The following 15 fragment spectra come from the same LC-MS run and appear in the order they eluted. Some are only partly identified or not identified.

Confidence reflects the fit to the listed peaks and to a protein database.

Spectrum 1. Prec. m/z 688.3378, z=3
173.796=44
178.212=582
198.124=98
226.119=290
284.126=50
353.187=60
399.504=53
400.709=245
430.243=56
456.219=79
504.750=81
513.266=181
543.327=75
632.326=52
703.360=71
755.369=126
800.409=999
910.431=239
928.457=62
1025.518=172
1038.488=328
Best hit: AGP[+15.9949]P[+15.9949]GSKGAPGEPQPC[+57.0215]LTGPR
P(correct): 20%
Close rivals: AGPP[+15.9949]GSKGAP[+15.9949]GEPQPC[+57.0215]LTGPR [15%]
Peaks accounted for, assuming the first:
- internal-PQ-CO, 198.12
- internal-PQ, 226.12
- internal-GP[+15.9949]P[+15.9949], 284.13
- y7++, 400.71
- y4+, 430.24
- y8-NH3++, 456.22
- y9-NH3++, 504.75
- y9++, 513.27
- y5+, 543.33
- y6+, 703.36
- b9+, 755.37
- y7+, 800.41
- y9+, 1025.52
- b12+, 1038.49

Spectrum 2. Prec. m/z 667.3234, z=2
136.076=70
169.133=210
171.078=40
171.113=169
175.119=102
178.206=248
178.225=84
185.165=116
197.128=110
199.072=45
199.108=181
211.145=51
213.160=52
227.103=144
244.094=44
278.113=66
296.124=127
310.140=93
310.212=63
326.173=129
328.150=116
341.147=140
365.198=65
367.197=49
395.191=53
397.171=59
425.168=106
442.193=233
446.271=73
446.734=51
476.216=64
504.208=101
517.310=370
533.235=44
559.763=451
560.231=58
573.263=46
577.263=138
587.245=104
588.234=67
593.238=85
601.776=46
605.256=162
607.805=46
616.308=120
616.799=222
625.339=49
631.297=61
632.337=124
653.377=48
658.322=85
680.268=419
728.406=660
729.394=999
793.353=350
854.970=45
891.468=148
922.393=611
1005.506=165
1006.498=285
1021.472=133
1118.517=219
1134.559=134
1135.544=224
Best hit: TPENYPN[+0.9840]AGLTR
P(correct): 99%
Monoisotopic mass: 1332.6310 Da
Peaks accounted for:
- immonium Y, 136.08
- a2+, 171.11
- y1+, 175.12
- b2+, 199.11
- internal-PE, 227.10
- internal-EN, 244.09
- internal-NY, 278.11
- b3-H2O+, 310.14
- b3+, 328.15
- internal-PEN, 341.15
- y7++, 365.20
- b4-NH3+, 425.17
- b4+, 442.19
- y4+, 446.27
- y8++, 446.73
- internal-PENY, 504.21
- y5+, 517.31
- y10-NH3++, 559.76
- a5+, 577.26
- b5-H2O+, 587.25
- b5-NH3+, 588.23
- b5+, 605.26
- y11++, 616.80
- y6+, 632.34
- precursor-H2O++, 658.32
- y7+, 729.39
- y9+, 1006.50
- y10-NH3+, 1118.52
- y10+, 1135.54

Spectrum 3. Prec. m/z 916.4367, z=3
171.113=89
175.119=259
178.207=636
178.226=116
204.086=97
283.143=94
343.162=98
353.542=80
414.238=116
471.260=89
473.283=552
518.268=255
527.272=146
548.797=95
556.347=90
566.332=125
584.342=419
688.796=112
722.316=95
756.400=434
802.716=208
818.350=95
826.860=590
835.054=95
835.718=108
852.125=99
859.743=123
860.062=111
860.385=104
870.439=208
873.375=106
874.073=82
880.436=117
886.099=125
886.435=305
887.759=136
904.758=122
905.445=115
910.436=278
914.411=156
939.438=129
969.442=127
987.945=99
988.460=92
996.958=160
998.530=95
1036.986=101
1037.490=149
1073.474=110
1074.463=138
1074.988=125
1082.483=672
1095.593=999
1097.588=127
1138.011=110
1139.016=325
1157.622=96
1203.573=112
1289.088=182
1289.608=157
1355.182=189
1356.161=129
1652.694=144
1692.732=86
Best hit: AVGDKLPEC[+57.0215]EAVC[+57.0215]GKPKNPADAVQR with a calcium ion in place of two protons (+37.947 Da); the site is not settled
P(correct): 40%
Peaks accounted for:
- b2+, 171.11
- y1+, 175.12
- internal-NPA, 283.14
- b4+, 343.16
- internal-GDKL, 414.24
- b5+, 471.26
- y4+, 473.28
- a6+, 556.35
- b6-H2O+, 566.33
- b6+, 584.34
- y7+, 756.40
- b15-NH3++, 818.35
- b15++, 826.86
- y8+, 870.44
- precursor-H2O+++, 910.44
- b17++, 939.44
- b18-NH3++, 987.95
- y9+, 998.53
- y19-H2O++, 1073.47
- y19++, 1082.48
- y10+, 1095.59
- b21++, 1138.01
- y20++, 1139.02
- y23++, 1289.09
- b15+, 1652.69

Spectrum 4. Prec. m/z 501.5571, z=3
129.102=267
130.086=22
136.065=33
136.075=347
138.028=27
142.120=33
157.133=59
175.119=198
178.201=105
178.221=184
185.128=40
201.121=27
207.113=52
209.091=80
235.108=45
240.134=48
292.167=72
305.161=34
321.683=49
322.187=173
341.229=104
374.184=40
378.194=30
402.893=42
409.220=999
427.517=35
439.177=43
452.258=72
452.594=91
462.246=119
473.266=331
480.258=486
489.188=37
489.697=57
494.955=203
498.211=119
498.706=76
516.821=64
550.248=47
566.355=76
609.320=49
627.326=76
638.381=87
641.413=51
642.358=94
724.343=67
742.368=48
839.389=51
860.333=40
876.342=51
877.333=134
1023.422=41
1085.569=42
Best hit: YKEENDD[-18.0106]FASFR
P(correct): 80%
Close rivals: YKEEND[-18.0106]DFASFR [5%]
Peaks accounted for, assuming the first:
- immonium Y, 136.08
- y1+, 175.12
- internal-SF-CO, 207.11
- internal-SF, 235.11
- b2+, 292.17
- y2-NH3+, 305.16
- y2+, 322.19
- y3+, 409.22
- y4-H2O+, 462.25
- y4+, 480.26
- b4+, 550.25
- y5-H2O+, 609.32
- y5+, 627.33
- y6+, 724.34
- b7+, 876.34
- b8+, 1023.42

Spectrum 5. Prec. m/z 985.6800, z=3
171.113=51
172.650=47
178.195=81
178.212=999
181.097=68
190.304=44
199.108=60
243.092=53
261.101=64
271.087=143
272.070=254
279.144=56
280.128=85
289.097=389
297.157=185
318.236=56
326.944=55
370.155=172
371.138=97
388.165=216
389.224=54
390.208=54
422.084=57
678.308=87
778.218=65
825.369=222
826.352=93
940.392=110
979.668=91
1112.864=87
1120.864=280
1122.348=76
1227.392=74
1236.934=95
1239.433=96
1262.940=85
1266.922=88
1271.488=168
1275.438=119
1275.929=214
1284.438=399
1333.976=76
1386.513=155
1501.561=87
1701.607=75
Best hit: QC[+57.0215]VPTEPC[+57.0215]EDAEDDC[+57.0215]GNDFQC[+57.0215]GTGR and a calcium ion in place of two protons (+37.947 Da), position not fixed by the fragments
P(correct): 40%
Peaks accounted for:
- internal-PT-CO, 171.11
- internal-PT-H2O, 181.10
- internal-PT, 199.11
- a2+, 261.10
- b2-H2O+, 271.09
- b2-NH3+, 272.07
- b2+, 289.10
- b3-H2O+, 370.16
- b3-NH3+, 371.14
- b3+, 388.17
- y4+, 390.21
- y6+, 678.31
- y7+, 825.37
- y8+, 940.39
- precursor-H2O+++, 979.67
- y19++, 1120.86
- b9-NH3+, 1122.35
- y21-NH3++, 1227.39
- y11+, 1271.49
- y22-H2O++, 1275.44
- y22-NH3++, 1275.93
- y22++, 1284.44
- y23++, 1333.98
- y12+, 1386.51
- y13+, 1501.56
- y15+, 1701.61

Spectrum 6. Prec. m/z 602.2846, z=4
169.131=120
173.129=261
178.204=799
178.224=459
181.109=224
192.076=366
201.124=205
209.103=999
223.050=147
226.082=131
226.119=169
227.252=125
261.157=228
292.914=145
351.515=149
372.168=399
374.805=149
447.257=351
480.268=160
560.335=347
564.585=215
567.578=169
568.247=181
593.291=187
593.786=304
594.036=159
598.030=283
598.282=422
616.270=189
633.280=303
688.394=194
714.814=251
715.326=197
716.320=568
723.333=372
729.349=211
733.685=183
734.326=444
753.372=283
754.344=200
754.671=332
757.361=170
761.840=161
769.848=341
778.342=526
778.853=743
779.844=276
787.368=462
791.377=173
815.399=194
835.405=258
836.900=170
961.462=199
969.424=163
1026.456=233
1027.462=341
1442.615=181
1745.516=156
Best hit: AHYGGFTVQNEANKYQISVNK, carrying a calcium ion in place of two protons (+37.947 Da) at an undetermined site
P(correct): 90%
Peaks accounted for:
- internal-TV-CO, 173.13
- a2+, 181.11
- internal-TV, 201.12
- b2+, 209.10
- y2+, 261.16
- b3+, 372.17
- y4+, 447.26
- y5+, 560.34
- precursor-NH3++++, 598.03
- precursor-NH3++++ isotope, 598.28
- b16+++, 616.27
- b6+, 633.28
- y6+, 688.39
- y12-NH3++, 714.81
- b7-H2O+, 716.32
- y12++, 723.33
- b7+, 734.33
- b14++, 778.34
- y13-NH3++, 778.85
- y13++, 787.37
- b8-H2O+, 815.40
- y14++, 836.90
- b9+, 961.46

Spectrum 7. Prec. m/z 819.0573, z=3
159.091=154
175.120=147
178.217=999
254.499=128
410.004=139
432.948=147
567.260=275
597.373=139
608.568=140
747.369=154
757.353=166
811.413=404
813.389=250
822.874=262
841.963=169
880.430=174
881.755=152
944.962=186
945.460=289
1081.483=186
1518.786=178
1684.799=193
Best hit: HRTGDEIRYQC[+57.0215]IN[+0.9840]GFYPATR
P(correct): 90%
Monoisotopic mass: 2454.1499 Da
Peaks accounted for:
- y1+, 175.12
- b5+, 567.26
- y7+, 811.41
- precursor-NH3+++, 813.39
- b13++, 822.87
- y14++, 880.43
- y15++, 944.96
- y15++ isotope, 945.46
- y18++, 1081.48

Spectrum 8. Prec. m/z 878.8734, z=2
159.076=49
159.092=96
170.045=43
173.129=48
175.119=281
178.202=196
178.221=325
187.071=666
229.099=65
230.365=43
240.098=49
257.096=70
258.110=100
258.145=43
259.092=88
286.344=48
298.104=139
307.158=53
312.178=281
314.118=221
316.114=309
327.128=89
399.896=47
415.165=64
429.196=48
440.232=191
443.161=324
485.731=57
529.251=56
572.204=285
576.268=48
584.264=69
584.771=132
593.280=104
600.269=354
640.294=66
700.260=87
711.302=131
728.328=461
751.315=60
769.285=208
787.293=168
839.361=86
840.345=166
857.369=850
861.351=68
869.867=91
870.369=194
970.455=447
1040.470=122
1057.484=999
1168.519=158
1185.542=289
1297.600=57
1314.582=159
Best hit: C[+39.9949]LGEEQSLEQC[+57.0215]QHR
P(correct): 75%
Peaks accounted for:
- internal-GE-CO, 159.08
- y1+, 175.12
- internal-GE, 187.07
- a2+, 229.10
- internal-EQ-H2O, 240.10
- b2+, 257.10
- internal-EQ, 258.11
- internal-EE, 259.09
- internal-GEE-H2O, 298.10
- y2+, 312.18
- b3+, 314.12
- internal-GEE, 316.11
- a4+, 415.17
- internal-LGEE, 429.20
- y3+, 440.23
- b4+, 443.16
- y7++, 485.73
- y8++, 529.25
- b5+, 572.20
- y9-H2O++, 584.26
- y9-NH3++, 584.77
- y9++, 593.28
- y4+, 600.27
- b6+, 700.26
- y5-NH3+, 711.30
- y5+, 728.33
- b7-H2O+, 769.29
- b7+, 787.29
- y6-H2O+, 839.36
- y6-NH3+, 840.35
- y6+, 857.37
- precursor-H2O++, 869.87
- precursor-NH3++, 870.37
- y7+, 970.46
- y8-NH3+, 1040.47
- y8+, 1057.48
- y9-NH3+, 1168.52
- y9+, 1185.54
- y10+, 1314.58

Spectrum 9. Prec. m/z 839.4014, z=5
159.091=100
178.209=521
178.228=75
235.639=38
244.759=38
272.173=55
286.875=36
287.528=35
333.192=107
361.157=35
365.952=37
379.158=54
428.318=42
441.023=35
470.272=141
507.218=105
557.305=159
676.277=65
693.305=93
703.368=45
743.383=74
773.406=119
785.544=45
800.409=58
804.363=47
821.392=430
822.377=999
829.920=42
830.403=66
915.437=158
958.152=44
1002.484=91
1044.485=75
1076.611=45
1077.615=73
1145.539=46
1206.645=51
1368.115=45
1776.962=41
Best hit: KFVQGNTVEVSC[+57.0215]HPGYSLPKEQTTVTC[+57.0215]TEN[+0.9840]GWSPTPR
P(correct): 90%
Monoisotopic mass: 4191.9630 Da
Peaks accounted for:
- immonium W, 159.09
- y4++, 235.64
- y2+, 272.17
- internal-VTC[+57.0215], 361.16
- y4+, 470.27
- y5+, 557.31
- y6+, 743.38
- y7+, 800.41
- y8+, 915.44
- b18++, 1002.48
- y9+, 1044.49
- y10+, 1145.54

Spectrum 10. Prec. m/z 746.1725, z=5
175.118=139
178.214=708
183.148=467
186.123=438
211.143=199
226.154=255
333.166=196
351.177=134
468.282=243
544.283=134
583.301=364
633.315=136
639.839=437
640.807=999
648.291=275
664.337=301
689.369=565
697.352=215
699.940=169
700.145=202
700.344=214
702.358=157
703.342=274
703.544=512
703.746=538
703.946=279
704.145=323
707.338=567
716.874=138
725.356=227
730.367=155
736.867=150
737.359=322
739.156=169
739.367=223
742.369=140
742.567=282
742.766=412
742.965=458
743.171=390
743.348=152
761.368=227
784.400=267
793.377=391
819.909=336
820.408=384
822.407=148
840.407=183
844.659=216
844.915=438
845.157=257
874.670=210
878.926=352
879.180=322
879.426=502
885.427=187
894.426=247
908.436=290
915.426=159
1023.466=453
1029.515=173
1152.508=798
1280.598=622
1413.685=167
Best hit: NVHSGSTFFRYYLQGAKMPKPGLDHTEASFSPR at M+1
P(correct): 90%
Monoisotopic mass: 3724.8209 Da
Peaks accounted for:
- y1+, 175.12
- a2+, 186.12
- b3-H2O+, 333.17
- b3+, 351.18
- y17+++, 633.32
- y6+, 664.34
- y31^5, 703.34
- y31^5 isotope, 703.54
- y31^5 2nd isotope, 703.75
- y31^5 3rd isotope, 703.95
- y13++, 707.34
- precursor-H2O^5, 742.37
- precursor-NH3^5, 742.57
- precursor-NH3^5 isotope, 742.77
- precursor-NH3^5 2nd isotope, 742.97
- precursor-NH3^5 3rd isotope, 743.17
- y7+, 793.38
- y15++, 819.91
- y15++ isotope, 820.41
- b15++, 879.43
- y16++, 885.43
- y8+, 894.43
- y13+, 1413.69

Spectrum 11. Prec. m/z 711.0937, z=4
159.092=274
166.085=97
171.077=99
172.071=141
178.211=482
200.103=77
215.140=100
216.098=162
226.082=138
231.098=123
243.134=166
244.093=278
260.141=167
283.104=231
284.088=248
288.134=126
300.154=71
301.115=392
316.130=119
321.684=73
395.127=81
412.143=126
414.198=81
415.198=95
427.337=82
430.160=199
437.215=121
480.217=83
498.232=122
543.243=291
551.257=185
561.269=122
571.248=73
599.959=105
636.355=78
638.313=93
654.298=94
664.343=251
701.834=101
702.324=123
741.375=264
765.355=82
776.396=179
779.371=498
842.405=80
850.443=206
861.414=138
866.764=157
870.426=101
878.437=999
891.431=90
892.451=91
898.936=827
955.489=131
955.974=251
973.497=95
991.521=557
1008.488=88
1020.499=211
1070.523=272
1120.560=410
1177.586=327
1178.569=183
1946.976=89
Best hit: SGAQATWTELPW[+31.9898]PHEKVDGALC[+57.0215]VEK
P(correct): 40%
Peaks accounted for:
- immonium W, 159.09
- b3+, 216.10
- internal-DGA, 244.09
- b5+, 415.20
- y8-H2O++, 437.22
- b6-H2O+, 498.23
- b7+, 702.32
- y13++, 741.38
- y7+, 776.40
- y8+, 891.43
- y15++, 898.94
- y16++, 955.49
- y18++, 1070.52

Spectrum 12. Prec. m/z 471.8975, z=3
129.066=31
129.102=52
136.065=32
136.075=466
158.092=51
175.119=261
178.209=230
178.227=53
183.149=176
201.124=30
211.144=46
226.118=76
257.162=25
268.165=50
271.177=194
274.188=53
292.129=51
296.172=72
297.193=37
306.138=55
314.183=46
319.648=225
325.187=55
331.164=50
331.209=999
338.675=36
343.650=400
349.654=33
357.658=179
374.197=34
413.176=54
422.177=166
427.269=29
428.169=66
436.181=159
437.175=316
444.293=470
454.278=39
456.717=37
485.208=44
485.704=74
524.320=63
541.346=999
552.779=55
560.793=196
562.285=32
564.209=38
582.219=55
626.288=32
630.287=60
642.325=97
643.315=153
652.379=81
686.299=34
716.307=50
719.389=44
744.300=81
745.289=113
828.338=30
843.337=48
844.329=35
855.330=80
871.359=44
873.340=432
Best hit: GAYPLSMEPIGVR, carrying an aluminium ion in place of three protons (+23.958 Da) at an undetermined site
P(correct): 90%
Peaks accounted for:
- b2+, 129.07
- immonium Y, 136.08
- y1-NH3+, 158.09
- y1+, 175.12
- internal-PL-CO, 183.15
- internal-LS, 201.12
- internal-PL, 211.14
- y2-NH3+, 257.16
- internal-PIG, 268.17
- y5++, 271.18
- y2+, 274.19
- b3+, 292.13
- y3-NH3+, 314.18
- y3+, 331.21
- y6-H2O++, 338.68
- y4-NH3+, 427.27
- y4+, 444.29
- y8++, 456.72
- y5-NH3+, 524.32
- y5+, 541.35
- y10-H2O++, 552.78
- internal-PLSME[+23.9581], 582.22
- y11++, 643.32
- b8-H2O+, 855.33
- b8+, 873.34

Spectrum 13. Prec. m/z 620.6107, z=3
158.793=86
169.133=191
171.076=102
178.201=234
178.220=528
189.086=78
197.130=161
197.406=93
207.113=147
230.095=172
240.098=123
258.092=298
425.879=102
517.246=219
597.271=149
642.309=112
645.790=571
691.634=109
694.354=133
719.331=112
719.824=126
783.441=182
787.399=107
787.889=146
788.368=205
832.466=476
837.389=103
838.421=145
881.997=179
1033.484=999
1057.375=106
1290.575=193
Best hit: STSFFPC[+57.0215]PAGHFN[+0.9840]SFR
P(correct): 70%
Peaks accounted for:
- b2-H2O+, 171.08
- b2+, 189.09
- y9++, 517.25
- y10++, 597.27
- y11++, 645.79
- y12++, 719.33
- y9+, 1033.48
- y11+, 1290.58

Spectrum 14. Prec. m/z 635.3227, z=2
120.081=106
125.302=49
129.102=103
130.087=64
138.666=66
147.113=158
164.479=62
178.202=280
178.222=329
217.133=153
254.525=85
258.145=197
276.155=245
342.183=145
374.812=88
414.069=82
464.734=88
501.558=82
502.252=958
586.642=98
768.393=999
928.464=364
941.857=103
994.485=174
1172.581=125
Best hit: PPFPTLDPEEK
P(correct): 99%
Monoisotopic mass: 1268.6289 Da
Peaks accounted for:
- immonium F, 120.08
- y1-H2O+, 129.10
- y1-NH3+, 130.09
- y1+, 147.11
- y2-H2O+, 258.15
- y2+, 276.16
- b3+, 342.18
- y8++, 464.73
- y4+, 502.25
- b7+, 768.39
- y8+, 928.46
- b9+, 994.49
- y10+, 1172.58

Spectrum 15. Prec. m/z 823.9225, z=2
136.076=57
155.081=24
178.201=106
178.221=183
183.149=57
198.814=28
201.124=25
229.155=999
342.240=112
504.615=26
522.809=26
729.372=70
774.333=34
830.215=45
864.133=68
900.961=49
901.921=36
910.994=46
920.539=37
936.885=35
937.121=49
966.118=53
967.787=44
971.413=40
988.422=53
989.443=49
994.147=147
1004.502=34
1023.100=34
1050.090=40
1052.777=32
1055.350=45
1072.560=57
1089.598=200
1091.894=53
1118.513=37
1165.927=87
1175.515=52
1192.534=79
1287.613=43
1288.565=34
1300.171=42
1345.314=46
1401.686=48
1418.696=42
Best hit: QDSLSSQNQFGILPL
P(correct): 85%
Monoisotopic mass: 1645.8312 Da
Peaks accounted for:
- internal-SL, 201.12
- y2+, 229.16
- y3+, 342.24
- b9-NH3+, 971.41
- b11+, 1192.53
- b13+, 1418.70

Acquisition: Species of origin: Macaca mulatta. Sample details: material: depleted plasma; health: cortical injury of primary motor cortex; time: 14 days after injury (before second infusion). Proteolysis: trypsin. Acquired on Orbitrap Fusion Lumos with HCD.